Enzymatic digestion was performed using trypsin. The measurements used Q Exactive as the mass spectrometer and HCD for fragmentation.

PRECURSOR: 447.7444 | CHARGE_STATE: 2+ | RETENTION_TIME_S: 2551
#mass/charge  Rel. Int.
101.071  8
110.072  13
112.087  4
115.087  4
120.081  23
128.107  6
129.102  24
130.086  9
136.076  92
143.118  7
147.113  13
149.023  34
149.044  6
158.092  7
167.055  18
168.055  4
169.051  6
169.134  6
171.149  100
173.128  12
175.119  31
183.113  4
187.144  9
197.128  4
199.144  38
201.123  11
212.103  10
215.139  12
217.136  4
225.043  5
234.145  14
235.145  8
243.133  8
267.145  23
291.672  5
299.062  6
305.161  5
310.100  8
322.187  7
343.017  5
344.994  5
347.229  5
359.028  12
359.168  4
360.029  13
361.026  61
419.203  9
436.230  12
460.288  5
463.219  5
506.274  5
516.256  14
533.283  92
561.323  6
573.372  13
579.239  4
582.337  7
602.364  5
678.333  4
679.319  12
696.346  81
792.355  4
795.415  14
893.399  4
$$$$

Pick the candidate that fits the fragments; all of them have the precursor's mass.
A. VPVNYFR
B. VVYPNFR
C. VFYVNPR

B, i.e. VVYPNFR.

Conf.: 99%
Peak identities: y1+ (175.119); y2+ (322.187); y3+ (436.230); y4+ (533.283); y4++ (267.145); y5+ (696.346); y6+ (795.415); b2+ (199.144); y1-NH3+ (158.092); y2-NH3+ (305.161); y3-NH3+ (419.203); y4-NH3+ (516.256); y5-NH3+ (679.319); a2+ (171.149); internal PN (212.103); imm R-NH3 (112.087); imm F (120.081); imm Y (136.076)